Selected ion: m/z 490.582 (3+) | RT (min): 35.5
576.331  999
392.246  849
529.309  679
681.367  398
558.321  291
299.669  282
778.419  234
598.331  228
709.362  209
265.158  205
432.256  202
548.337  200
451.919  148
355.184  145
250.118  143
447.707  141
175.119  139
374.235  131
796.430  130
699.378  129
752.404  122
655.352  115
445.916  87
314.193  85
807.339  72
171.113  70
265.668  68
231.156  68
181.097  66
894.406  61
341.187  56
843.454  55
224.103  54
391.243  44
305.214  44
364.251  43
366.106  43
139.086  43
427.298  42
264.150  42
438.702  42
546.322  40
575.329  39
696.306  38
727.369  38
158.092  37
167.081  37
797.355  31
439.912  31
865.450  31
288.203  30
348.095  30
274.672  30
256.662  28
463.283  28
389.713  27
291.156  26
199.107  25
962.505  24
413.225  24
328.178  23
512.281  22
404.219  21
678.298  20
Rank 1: [+304.2071]-SPSPTS[+79.9663]PGSLR
Confidence in the match: 99%
Monoisotopic mass: 1468.7248 Da | Matched intensity: 65% | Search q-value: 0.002 | Organism: Homo sapiens | Neutral mass: 1468.724 Da | Order not shown by the fragments: P2-S3, G8-S9
Annotation: y_1 at 175.12, y_2 at 288.20, y_4 at 432.26, y_5 at 529.31, y_5++ at 265.16, y_6 at 696.31, y_7 at 797.36, y_8 at 894.41, y_8++ at 447.71, b_1 at 392.25, b_3 at 576.33, y_1-NH3 at 158.09, y_5-NH3 at 512.28, y_6-H3PO4 at 598.33, y_6-H2O at 678.30, y_6-H3PO4++ at 299.67, y_7-H3PO4 at 699.38, y_8-H3PO4 at 796.43, y_8-H2O++ at 438.70, b_3-H2O at 558.32, b_6-H3PO4 at 843.45, a_1 at 364.25, a_3 at 548.34, internal PT-CO at 171.11, internal PT-H2O at 181.10, internal PT at 199.11, internal PTS[+79.9663]-H2O at 348.10, internal PTS[+79.9663] at 366.11, cleaved tag at 305.21

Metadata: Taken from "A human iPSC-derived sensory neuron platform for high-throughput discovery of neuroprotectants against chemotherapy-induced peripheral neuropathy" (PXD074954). The sample was sourced from Homo sapiens. The study builds a human iPSC-derived sensory neuron model of paclitaxel-induced axon degeneration and screens kinase inhibitors for neuroprotection, identifying STE20 kinases (MAP4K4, MINK1, TNIK) as targets. This dataset holds the 24 high-pH reversed-phase fractions of one TMTpro 18plex phosphoproteome multiplex, in which the compared conditions are mixed within each run. Experimental condition: run type: fraction series; extract: Fe-NTA phosphopeptide enrichment; fraction: 11. Digestion: trypsin. Tandem mass spectra were obtained on Orbitrap Ascend by means of HCD fragmentation.